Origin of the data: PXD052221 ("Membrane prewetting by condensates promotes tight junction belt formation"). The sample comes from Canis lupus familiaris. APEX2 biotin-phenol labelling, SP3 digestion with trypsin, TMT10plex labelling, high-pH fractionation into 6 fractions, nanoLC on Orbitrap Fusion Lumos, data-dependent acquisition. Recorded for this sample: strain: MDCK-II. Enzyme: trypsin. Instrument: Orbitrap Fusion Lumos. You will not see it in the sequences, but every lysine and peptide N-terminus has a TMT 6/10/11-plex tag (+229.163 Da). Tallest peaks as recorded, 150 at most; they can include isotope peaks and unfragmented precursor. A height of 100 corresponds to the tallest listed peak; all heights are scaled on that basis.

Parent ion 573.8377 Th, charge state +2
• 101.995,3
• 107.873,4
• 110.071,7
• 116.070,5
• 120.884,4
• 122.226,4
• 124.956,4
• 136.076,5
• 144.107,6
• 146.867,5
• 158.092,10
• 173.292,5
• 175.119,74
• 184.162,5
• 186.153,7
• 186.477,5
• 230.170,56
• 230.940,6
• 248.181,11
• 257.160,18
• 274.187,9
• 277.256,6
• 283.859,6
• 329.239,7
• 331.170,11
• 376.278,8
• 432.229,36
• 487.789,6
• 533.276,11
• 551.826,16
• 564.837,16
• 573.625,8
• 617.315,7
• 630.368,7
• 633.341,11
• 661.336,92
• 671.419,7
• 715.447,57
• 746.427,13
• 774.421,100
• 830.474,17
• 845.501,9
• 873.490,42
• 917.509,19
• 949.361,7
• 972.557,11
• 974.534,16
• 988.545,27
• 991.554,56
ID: SDTQLVVR
Probability correct: 0.99
Formula: C46[13C]4H88N13[15N]O16
Error: +0.1 ppm
Explained intensity: 65%
Bonds covered: 7 of 7
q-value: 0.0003
From protein: Stalled ribosome sensor GCN1 (GCN1, A0A8C0PIM7)
Protein positions: 1997-2004
Annotation: 158.092 (y1-NH3), 175.119 (y1), 230.170 (whole tag), 257.160 (y2-NH3), 274.187 (y2), 432.229 (b2), 533.276 (b3), 564.837 (parent-H2O++), 633.341 (a4), 661.336 (b4), 715.447 (y6), 746.427 (a5), 774.421 (b5), 830.474 (y7), 873.490 (b6), 972.557 (b7)